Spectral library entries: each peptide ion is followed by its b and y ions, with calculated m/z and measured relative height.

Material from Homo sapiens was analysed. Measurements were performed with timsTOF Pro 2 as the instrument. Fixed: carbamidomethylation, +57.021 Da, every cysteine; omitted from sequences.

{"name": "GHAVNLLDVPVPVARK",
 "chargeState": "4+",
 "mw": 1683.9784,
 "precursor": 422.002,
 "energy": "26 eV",
 "productMz": [266.125, 285.690, 365.193, 433.285, 479.236, 570.372, 592.320, 669.441, 766.493, 820.431, 865.562, 980.589],
 "intensity": [43, 64, 50, 63, 56, 100, 31, 41, 45, 26, 8, 11],
 "assignment": ["b3", "y5^2", "b4", "y8^2", "b5", "y5", "b6", "y6", "y7", "b8", "y8", "y9"]}

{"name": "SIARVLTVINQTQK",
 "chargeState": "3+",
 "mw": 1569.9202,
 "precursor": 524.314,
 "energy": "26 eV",
 "productMz": [272.160, 366.206, 371.235, 376.219, 420.769, 428.262, 504.278, 527.330, 534.332, 598.362, 618.321, 640.414, 648.885, 685.909, 731.405, 741.462, 742.451, 830.473, 840.530, 931.521, 953.614, 1044.605, 1195.716],
 "intensity": [27, 35, 31, 24, 17, 18, 22, 34, 29, 23, 100, 39, 23, 55, 100, 53, 25, 23, 100, 31, 20, 11, 7],
 "assignment": ["b3", "y6^2", "b7^2", "y3", "b8^2", "b4", "y4", "b5", "b10^2", "b11^2", "y5", "b6", "b12^2", "y12^2", "y6", "b7", "y13^2", "y7", "b8", "y8", "b9", "y9", "b11"]}

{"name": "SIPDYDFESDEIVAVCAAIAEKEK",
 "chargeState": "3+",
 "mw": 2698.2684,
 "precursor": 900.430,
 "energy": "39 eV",
 "productMz": [533.293, 576.266, 595.316, 701.392, 717.414, 788.451, 859.488, 931.464, 1004.998, 1019.519, 1062.512, 1118.587, 1144.044, 1189.625, 1201.557, 1250.083, 1288.693],
 "intensity": [69, 52, 78, 68, 88, 29, 50, 83, 31, 55, 100, 36, 50, 62, 48, 55, 45],
 "assignment": ["y4", "b5", "y11^2", "y13^2", "y6", "y7", "y8", "y17^2", "y18^2", "y9", "y19^2", "y10", "y20^2", "y11", "y21^2", "y22^2", "y12"]}

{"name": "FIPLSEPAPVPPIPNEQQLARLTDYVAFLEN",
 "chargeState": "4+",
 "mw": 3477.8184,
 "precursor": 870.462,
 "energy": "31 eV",
 "productMz": [261.160, 262.103, 375.187, 471.297, 522.256, 593.293, 687.371, 692.361, 855.461, 952.514, 1012.508, 1051.582, 1061.034, 1148.635, 1166.103, 1214.629, 1394.239, 1479.292],
 "intensity": [23, 51, 33, 33, 45, 35, 77, 42, 49, 19, 60, 100, 54, 25, 43, 32, 46, 30],
 "assignment": ["b2", "y2", "y3", "b4", "y4", "y5", "b6", "y6", "b8", "b9", "y17^2", "b10", "y18^2", "b11", "y20^2", "y21^2", "b25^2", "b27^2"]}

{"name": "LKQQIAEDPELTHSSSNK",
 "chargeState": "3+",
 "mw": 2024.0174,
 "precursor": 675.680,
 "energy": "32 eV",
 "productMz": [242.186, 550.273, 611.388, 633.340, 659.311, 682.425, 760.358, 764.368, 926.494],
 "intensity": [55, 48, 45, 100, 68, 48, 56, 60, 55],
 "assignment": ["b2", "y10^2", "b5", "b11^2", "y6", "b6", "y7", "y14^2", "b8"]}

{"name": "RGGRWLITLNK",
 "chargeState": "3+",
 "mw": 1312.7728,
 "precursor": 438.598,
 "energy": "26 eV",
 "productMz": [214.130, 261.156, 307.169, 363.712, 374.240, 420.254, 427.252, 444.271, 470.777, 475.287, 527.319, 584.341, 588.372, 701.456, 839.500, 1053.632],
 "intensity": [40, 43, 37, 30, 24, 33, 45, 15, 100, 46, 95, 63, 74, 29, 16, 21],
 "assignment": ["b2", "y2", "b5^2", "b6^2", "y3", "b7^2", "b4", "y7^2", "b8^2", "y4", "b9^2", "b10^2", "y5", "y6", "b7", "b9"]}

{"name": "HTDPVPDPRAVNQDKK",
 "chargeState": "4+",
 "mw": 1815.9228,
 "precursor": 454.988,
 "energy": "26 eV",
 "productMz": [275.208, 354.141, 451.194, 528.301, 550.262, 593.304, 634.341, 762.342],
 "intensity": [54, 58, 54, 100, 86, 78, 62, 43],
 "assignment": ["y2", "b3", "b4", "y9^2", "b5", "b11^2", "y11^2", "b7"]}

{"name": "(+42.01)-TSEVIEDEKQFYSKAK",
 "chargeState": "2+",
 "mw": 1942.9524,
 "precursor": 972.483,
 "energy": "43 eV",
 "productMz": [346.245, 360.140, 433.277, 459.209, 572.293, 596.340, 743.409, 945.405, 1372.674],
 "intensity": [57, 69, 100, 53, 43, 42, 35, 28, 47],
 "assignment": ["y3", "b3", "y4", "b4", "b5", "y5", "y6", "b8", "y11"]}

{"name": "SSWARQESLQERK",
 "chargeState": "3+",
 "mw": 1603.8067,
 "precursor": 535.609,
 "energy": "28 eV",
 "productMz": [432.257, 560.315, 587.320, 622.839, 673.399, 715.879, 759.395, 760.431, 889.474, 932.422, 1017.532],
 "intensity": [33, 60, 100, 70, 70, 60, 53, 35, 57, 57, 65],
 "assignment": ["y3", "y4", "y9^2", "y10^2", "y5", "y11^2", "y12^2", "y6", "y7", "b8", "y8"]}

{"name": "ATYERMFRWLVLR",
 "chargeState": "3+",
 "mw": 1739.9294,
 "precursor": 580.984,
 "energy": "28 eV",
 "productMz": [288.203, 387.271, 500.355, 528.258, 560.826, 621.298, 638.877, 677.840, 686.435, 727.374, 752.340, 783.916, 784.930, 835.453, 899.408],
 "intensity": [90, 60, 70, 90, 92, 91, 100, 59, 88, 85, 60, 57, 81, 88, 9],
 "assignment": ["y2", "y3", "y4", "b8^2", "y8^2", "b5", "y9^2", "b10^2", "y5", "b11^2", "b6", "b12^2", "y11^2", "y12^2", "b7"]}

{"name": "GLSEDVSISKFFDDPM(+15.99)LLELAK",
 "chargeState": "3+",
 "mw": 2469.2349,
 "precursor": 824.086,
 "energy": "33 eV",
 "productMz": [258.145, 331.234, 387.187, 465.770, 502.214, 523.284, 573.361, 580.797, 582.301, 601.283, 654.331, 655.835, 686.445, 727.865, 770.862, 791.913, 801.399, 833.480, 835.429, 891.971, 930.533, 935.487, 985.021, 1005.990, 1016.526, 1042.535, 1045.560, 1107.056, 1150.572, 1160.587, 1162.572, 1163.594, 1307.655, 1454.724],
 "intensity": [72, 65, 24, 95, 35, 76, 30, 75, 88, 65, 73, 84, 30, 57, 78, 62, 63, 6, 16, 84, 37, 100, 41, 80, 24, 78, 39, 59, 72, 56, 58, 49, 58, 33],
 "assignment": ["b3", "y3", "b4", "y8^2", "b5", "y9^2", "y5", "y10^2", "b11^2", "b6", "y11^2", "b12^2", "y6", "y12^2", "b14^2", "y13^2", "b8", "y7", "y14^2", "y15^2", "y8", "y16^2", "y17^2", "b18^2", "b10", "y18^2", "y9", "y19^2", "y20^2", "y10", "b21^2", "b11", "y11", "y12"]}